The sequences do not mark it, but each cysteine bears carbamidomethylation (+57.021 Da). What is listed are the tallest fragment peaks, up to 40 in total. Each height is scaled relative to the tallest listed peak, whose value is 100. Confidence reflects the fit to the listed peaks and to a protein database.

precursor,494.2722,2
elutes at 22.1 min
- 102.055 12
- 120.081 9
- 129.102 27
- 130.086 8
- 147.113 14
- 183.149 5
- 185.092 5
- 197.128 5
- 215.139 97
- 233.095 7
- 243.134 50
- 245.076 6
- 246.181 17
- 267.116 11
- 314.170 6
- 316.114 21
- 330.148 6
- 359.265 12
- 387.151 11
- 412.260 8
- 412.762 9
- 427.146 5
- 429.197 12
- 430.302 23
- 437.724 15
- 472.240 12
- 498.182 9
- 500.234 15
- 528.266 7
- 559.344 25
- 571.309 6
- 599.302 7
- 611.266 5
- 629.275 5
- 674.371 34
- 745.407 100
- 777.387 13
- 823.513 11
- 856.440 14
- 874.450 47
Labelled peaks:
imm(E) 102.055
y1-18 129.102
y1-17 130.086
y1 147.113
a2 215.139
b2 243.134
N[+0.9840]E internal 245.076
y2 246.181
b3 314.170
EAN[+0.9840] internal 316.114
y3 359.265
AN[+0.9840]EA internal 387.151
b4 429.197
y4 430.302
y8^2 437.724
y5 559.344
b6-18 611.266
b6 629.275
y6 674.371
y7 745.407
y8-18 856.440
y8 874.450
Interpretation: IEAN[+0.9840]EALVK [99%]
Mods: deamidation on N4; Calculated monoisotopic mass: 986.5284 Da; Error: +1.4 ppm; Matched intensity: 79%; Protein: ATP synthase F(1) complex subunit delta, mitochondrial (ATP5F1D, P30049); Residues: 157-165; Protein's organism: Homo sapiens; Stretches of unproven order: none

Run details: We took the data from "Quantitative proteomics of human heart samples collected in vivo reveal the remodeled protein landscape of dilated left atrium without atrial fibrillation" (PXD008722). The origin of the sample is Homo sapiens. The sample: material: right atrium biopsy; clinical group: mitral valve regurgitation; fraction: 8. Protein cleavage by trypsin. Instrument = Q Exactive; fragmentation = HCD.